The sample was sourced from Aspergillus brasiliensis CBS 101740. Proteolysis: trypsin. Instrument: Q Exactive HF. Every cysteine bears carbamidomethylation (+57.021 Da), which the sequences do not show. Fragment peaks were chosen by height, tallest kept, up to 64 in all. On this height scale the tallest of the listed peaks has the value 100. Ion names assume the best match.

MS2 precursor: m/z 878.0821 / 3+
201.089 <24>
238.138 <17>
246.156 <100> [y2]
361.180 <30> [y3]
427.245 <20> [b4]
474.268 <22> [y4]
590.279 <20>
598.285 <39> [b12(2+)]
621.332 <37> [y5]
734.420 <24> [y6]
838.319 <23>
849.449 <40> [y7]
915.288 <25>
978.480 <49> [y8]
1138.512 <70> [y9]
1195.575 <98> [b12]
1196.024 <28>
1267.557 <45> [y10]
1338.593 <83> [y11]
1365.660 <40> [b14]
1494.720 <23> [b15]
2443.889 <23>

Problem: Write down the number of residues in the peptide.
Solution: Peptide length = 24 residues.

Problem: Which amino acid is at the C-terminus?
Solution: The residue is arginine (R).

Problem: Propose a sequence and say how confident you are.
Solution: VNGRPGGIEEADVAECEDLFLDAR
Confidence in the match: confident, 99%